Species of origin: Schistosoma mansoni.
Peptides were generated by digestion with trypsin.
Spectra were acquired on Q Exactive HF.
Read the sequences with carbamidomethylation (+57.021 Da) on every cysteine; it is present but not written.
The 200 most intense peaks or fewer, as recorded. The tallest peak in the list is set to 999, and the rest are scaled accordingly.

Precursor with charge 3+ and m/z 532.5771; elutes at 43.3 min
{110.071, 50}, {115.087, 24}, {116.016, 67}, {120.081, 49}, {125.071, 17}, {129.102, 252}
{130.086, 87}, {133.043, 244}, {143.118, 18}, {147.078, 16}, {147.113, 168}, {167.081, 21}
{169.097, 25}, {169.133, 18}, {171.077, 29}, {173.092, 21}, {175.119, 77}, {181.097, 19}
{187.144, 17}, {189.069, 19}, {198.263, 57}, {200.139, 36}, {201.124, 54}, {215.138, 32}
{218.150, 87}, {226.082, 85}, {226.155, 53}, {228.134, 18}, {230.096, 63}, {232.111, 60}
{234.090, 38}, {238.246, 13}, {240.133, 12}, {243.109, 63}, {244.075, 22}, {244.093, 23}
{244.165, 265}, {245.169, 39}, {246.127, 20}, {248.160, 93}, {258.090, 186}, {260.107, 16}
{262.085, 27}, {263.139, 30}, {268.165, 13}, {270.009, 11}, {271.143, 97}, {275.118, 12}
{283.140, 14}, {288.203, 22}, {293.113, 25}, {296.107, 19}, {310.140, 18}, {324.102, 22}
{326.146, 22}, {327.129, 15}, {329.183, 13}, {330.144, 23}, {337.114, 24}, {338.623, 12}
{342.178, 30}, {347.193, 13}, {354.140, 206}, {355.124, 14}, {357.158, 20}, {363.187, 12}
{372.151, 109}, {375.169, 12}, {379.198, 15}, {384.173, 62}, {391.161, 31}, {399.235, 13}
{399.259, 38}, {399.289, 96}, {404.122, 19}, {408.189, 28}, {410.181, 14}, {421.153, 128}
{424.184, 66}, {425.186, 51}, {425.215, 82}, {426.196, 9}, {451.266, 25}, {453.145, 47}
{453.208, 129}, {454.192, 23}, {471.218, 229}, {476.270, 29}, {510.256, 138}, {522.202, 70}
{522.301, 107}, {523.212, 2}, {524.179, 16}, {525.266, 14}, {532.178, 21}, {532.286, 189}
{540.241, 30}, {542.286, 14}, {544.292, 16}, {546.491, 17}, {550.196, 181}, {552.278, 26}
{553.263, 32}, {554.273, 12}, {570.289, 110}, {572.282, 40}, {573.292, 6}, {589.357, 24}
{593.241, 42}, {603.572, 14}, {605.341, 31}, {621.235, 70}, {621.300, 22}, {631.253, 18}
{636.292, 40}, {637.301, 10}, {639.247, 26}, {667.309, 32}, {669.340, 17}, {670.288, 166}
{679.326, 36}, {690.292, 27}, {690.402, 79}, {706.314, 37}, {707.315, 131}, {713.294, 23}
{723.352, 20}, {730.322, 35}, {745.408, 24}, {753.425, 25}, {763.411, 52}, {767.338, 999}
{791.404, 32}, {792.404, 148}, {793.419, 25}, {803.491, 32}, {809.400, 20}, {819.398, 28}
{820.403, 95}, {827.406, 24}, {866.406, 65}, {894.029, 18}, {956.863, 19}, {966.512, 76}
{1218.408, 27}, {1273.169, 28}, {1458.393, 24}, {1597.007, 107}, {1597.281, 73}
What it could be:
- ENQVVCVPCYEAK | very high
Formula: C67H106N18O23S2 | Share of listed intensity explained: 47% | Backbone bonds with an ion: 11 of 12 | Neutral mass: 1594.709 Da | Order taken from the database: E1-N2
Explained peaks:
- 129.10: y1-H2O
- 130.09: y1-NH3
- 133.04: imm. C(cam)
- 147.11: y1
- 200.14: y2-H2O
- 201.12: y2-NH3
- 218.15: y2
- 226.08: b2-H2O
- 244.09: b2
- 329.18: y3-H2O
- 342.18: NQV internal
- 347.19: y3
- 354.14: b3-H2O
- 355.12: b3-NH3
- 357.16: CVP internal
- 372.15: b3
- 375.17: y6-H2O++
- 384.17: y6++
- 421.15: PCY internal
- 453.15: CYE internal
- 453.21: b4-H2O
- 454.19: b4-NH3
- 471.22: b4
- 510.26: y4
- 524.18: CYEA internal
- 550.20: PCYE internal
- 552.28: b5-H2O
- 553.26: b5-NH3
- 570.29: b5
- 621.24: PCYEA internal
- 670.29: y5
- 713.29: b6-NH3
- 730.32: b6
- 767.34: y6
- 866.41: y7
Looks chimeric with: VSHTFPVGTM[Oxidation]AYIR, 3+, precursor 532.27. Ions: y1 175.12, y2 288.20, b4 425.22, y3 451.27, y4 522.30, b5 572.28, y5 669.34, y7 827.41